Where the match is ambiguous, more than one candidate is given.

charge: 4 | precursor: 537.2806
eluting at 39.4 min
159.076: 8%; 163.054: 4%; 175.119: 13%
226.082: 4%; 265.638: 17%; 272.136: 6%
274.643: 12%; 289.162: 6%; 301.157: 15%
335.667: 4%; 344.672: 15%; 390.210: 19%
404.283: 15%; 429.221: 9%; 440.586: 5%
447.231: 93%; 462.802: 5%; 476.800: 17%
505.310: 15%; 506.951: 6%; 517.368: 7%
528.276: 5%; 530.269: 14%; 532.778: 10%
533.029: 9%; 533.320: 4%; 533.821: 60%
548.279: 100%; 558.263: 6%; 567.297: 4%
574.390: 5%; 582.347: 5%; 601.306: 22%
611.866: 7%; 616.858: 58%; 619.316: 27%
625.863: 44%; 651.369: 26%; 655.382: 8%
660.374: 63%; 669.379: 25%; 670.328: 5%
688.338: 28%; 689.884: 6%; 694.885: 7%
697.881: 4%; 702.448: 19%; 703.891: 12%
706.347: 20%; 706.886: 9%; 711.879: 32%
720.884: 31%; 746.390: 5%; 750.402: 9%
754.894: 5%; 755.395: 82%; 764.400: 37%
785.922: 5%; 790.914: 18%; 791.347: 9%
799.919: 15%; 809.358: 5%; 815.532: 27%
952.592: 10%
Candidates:
- (tmtpro)-VLGQLHGGPSSCSATGTNR (99%)
Modified residues: a TMTpro tag on the N-terminus; Chemical formula: C82[13C]7H149N27[15N]2O30S; Calculated monoisotopic mass: 2145.0921 Da; Error: +0.5 ppm; Intensity explained: 87%; Backbone bonds with an ion: 18 of 18; Protein: Protease 1 (P15636); Protein positions: 410-428; Observed mass: 2145.093 Da
Peak identities: y5 = 548.279 | y4 = 447.231 | b13-H2O 2+ = 755.395 | b11-H2O 2+ = 660.374 | b8 2+ = 533.821 | b10-H2O 2+ = 616.858 | b10 2+ = 625.863 | b13 2+ = 764.400 | b12-H2O 2+ = 711.879 | b12 2+ = 720.884 | y7-H2O = 688.338 | y6 = 619.316 | b5 = 815.532 | b11 2+ = 669.379 | y6-H2O = 601.306 | y7 = 706.347 | y3 = 390.210 | b4 = 702.448 | b14-H2O 2+ = 790.914 | y5-H2O 2+ = 265.638 | b6 2+ = 476.800 | b1 = 404.283 | b7 2+ = 505.310 | y6-H2O 2+ = 301.157 | y7-H2O 2+ = 344.672 | b14 2+ = 799.919 | y5-H2O = 530.269 | y1 = 175.119 | y5 2+ = 274.643 | prec-H2O 4+ = 532.778 | b6 = 952.592 | y4-H2O = 429.221 | y8-H2O = 791.347 | prec-NH3 4+ = 533.029 | int SA = 159.076 | b2 = 517.368 | y2-NH3 = 272.136 | y2 = 289.162 | y8 = 809.358 | b9 2+ = 582.347 | b3 = 574.390

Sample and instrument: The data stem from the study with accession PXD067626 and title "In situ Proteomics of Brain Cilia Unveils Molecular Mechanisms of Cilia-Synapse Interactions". Biological source: Mus musculus. Sample conditions: extract: streptavidin-enriched biotinylated proteins; fraction: fraction 7. The peptides come from proteins digested with trypsin. Fragmentation type: HCD.